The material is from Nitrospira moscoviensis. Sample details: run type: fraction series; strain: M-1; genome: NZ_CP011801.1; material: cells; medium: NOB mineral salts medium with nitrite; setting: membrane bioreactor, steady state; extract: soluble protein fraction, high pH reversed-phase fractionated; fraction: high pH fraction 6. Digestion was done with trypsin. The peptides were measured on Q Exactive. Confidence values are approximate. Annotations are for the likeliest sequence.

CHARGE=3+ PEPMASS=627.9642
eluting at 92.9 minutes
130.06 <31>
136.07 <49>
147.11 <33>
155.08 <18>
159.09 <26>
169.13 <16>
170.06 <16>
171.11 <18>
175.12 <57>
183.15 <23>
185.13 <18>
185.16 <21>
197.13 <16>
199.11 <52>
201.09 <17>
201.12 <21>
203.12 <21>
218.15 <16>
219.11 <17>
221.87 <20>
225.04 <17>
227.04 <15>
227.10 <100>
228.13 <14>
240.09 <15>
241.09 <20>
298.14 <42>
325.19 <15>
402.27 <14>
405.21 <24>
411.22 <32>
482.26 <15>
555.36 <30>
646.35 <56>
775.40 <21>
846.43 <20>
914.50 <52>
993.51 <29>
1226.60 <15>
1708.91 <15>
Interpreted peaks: 175.12 y1 | 405.21 y3 | 646.35 y6 | 775.40 y7 | 846.43 y8 | 228.13 GAV internal | 136.07 immonium Y
Top candidate: FMGYYGAVFAEGALTER [good]
Chemical formula: C87H124N20O25S; Monoisotopic mass: 1880.8767 Da; Precursor mass error: -3.2 ppm; Backbone bonds with an ion: 5 of 16; Protein match: 4-carboxymuconolactone decarboxylase (NITMOv2_0039, A0A0K2G6C1); Position in protein: 27-43